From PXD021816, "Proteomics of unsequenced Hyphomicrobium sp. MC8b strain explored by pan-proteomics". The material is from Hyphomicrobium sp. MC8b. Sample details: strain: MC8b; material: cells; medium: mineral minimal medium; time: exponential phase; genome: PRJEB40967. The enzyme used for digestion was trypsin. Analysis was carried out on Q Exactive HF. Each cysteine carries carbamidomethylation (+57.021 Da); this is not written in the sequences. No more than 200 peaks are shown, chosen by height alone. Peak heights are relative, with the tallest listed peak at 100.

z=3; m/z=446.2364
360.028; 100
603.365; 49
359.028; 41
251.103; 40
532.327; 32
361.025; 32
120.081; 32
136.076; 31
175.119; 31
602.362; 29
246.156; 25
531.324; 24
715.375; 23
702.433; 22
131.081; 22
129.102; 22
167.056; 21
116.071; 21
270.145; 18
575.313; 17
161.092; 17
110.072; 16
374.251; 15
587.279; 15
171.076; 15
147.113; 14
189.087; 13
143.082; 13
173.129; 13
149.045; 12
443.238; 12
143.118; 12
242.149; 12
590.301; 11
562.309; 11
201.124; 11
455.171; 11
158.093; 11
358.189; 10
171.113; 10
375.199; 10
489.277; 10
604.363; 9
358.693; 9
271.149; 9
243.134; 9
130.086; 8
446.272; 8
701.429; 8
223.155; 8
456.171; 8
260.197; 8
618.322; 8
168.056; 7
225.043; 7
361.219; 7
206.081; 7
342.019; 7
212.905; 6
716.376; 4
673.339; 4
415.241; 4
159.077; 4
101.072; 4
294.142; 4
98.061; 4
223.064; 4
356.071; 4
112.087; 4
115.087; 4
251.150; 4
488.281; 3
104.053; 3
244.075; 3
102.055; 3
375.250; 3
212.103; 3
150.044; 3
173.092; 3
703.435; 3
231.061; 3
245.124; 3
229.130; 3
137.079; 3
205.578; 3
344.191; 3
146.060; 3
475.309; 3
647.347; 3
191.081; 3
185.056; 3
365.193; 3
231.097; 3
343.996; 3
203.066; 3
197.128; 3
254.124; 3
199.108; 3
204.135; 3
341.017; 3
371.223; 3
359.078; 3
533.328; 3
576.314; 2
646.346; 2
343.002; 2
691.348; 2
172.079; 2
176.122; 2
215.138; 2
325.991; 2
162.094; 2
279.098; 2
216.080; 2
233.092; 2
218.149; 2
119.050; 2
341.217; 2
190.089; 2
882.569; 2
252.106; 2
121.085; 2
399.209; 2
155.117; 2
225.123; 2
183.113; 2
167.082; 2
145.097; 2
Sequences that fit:
#1 NRTAFTASIEAR (0.90)
Modified residues: none
Formula: C56H93N19O19
Monoisotopic mass: 1335.6895 Da
Mass error: -1.6 ppm
Explained intensity: 16%
Observed mass: 1335.687 Da
Order not shown by the fragments: N1-A4
Peak annotations: {"102.055": "immonium E", "112.087": "immonium R-NH3", "120.081": "immonium F", "121.085": "immonium F isotope", "158.093": "y1-NH3", "175.119": "y1", "176.122": "y1 isotope", "229.130": "y2-NH3", "246.156": "y2", "254.124": "b2-NH3", "365.193": "y7-H2O²⁺", "375.199": "y3", "415.241": "a4", "443.238": "b4", "488.281": "y4", "562.309": "a5", "575.313": "y5", "576.314": "y5 isotope", "590.301": "b5", "646.346": "y6", "673.339": "b6-H2O", "691.348": "b6"}